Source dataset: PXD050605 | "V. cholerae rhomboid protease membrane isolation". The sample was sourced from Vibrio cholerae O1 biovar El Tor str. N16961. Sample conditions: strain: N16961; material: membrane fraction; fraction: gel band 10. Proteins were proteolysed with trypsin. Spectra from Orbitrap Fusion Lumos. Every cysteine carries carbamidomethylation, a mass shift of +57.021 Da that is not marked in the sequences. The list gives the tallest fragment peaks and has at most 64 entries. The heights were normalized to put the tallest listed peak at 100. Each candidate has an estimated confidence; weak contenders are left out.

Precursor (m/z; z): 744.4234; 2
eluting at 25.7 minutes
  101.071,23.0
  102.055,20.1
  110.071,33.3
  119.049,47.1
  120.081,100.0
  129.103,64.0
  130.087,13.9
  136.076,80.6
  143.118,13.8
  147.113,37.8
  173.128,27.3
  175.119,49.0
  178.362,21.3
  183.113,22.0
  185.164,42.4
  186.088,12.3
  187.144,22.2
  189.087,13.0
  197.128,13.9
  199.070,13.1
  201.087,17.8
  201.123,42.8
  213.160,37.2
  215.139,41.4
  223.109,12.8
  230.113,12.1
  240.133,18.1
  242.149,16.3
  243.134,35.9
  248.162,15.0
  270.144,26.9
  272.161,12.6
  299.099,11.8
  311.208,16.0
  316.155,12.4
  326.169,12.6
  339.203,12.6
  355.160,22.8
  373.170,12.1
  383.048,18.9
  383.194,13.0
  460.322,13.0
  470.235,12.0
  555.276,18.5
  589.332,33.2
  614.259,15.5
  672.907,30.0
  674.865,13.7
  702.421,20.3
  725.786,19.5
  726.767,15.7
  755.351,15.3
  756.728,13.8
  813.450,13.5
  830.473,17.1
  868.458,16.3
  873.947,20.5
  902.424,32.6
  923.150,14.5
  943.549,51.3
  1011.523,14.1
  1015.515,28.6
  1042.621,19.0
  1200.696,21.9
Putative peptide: TSVGTVIQIGGNITK [0.99]
Chemical formula: C64H114N18O22 | Calculated monoisotopic mass: 1486.8355 Da | Error: -2.2 ppm | Intensity explained: 24% | Bond coverage: 9 of 14 | Protein match: Cell division protein FtsZ (ftsZ, Q9KPH1) | Position in protein: 53-67 | Order taken from the database: T1-S2, G4-T5, G10-I13
Peak labels: 101.07 -> imm. Q | 129.10 -> y1-H2O | 130.09 -> y1-NH3 | 147.11 -> y1 | 189.09 -> b2 | 248.16 -> y2 | 270.14 -> b3-H2O | 589.33 -> y6 | 702.42 -> y7 | 813.45 -> y8-NH3 | 830.47 -> y8 | 943.55 -> y9 | 1042.62 -> y10 | 1200.70 -> y12